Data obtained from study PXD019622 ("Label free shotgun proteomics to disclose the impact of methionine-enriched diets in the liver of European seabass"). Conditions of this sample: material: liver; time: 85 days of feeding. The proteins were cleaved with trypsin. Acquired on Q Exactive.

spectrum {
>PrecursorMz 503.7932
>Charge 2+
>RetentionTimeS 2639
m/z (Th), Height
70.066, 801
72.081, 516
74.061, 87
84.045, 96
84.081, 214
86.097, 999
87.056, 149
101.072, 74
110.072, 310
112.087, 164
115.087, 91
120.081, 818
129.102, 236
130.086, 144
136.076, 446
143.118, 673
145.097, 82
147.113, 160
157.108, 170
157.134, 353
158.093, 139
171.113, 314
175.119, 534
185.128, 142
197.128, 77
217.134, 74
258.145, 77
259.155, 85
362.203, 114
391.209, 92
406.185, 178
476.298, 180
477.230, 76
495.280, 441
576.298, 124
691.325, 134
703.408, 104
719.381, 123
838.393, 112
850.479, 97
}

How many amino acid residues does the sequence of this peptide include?
8 residues.

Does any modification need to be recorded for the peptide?
No modifications to list.

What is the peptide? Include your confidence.
RFSITNLR (almost certain)

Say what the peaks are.
74.061 (Imm-T); 86.097 (Imm-L/I); 87.056 (Imm-N); 112.087 (Imm-R-NH3); 120.081 (Imm-F); 157.108 (y1-H2O); 158.093 (y1-NH3); 175.119 (y1); 391.209 (b3); 495.280 (parent-NH3²⁺); 703.408 (y6); 719.381 (b6); 850.479 (y7)